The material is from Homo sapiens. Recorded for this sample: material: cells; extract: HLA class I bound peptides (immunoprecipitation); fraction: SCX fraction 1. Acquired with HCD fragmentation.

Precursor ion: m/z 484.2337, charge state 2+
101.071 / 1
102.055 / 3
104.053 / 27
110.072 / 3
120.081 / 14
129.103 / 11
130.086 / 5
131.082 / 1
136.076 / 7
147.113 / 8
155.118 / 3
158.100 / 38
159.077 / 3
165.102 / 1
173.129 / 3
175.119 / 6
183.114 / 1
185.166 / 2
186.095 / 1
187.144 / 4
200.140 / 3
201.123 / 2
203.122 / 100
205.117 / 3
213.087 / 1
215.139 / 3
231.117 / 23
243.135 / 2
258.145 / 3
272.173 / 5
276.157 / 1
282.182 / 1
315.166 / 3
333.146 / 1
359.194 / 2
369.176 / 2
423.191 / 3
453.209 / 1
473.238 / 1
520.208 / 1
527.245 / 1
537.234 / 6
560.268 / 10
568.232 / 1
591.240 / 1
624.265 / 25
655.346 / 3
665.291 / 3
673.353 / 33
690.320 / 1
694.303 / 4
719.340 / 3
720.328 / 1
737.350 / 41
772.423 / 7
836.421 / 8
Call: MVLSNM[+15.9949]EK (confidence 0.99)
Formula: C39H70N10O14S2
Monoisotopic mass: 966.4514 Da
Bonds covered: 7 of 7
Species: Homo sapiens
Neutral mass: 966.453 Da
Order not fixed by the main ion series: none
Peak labels:
147.11 y1
276.16 y2
423.19 y3
537.23 y4
624.27 y5
737.35 y6
369.18 y6++
836.42 y7
231.12 b2
129.10 y1-H2O
130.09 y1-NH3
258.15 y2-H2O
359.19 y3-CH4SO
473.24 y4-CH4SO
520.21 y4-NH3
560.27 y5-CH4SO
673.35 y6-CH4SO
719.34 y6-H2O
720.33 y6-NH3
772.42 y7-CH4SO
203.12 a2
173.13 int. LS-CO
183.11 int. LS-H2O
201.12 int. LS
315.17 int. LSN
102.06 E immonium
104.05 M immonium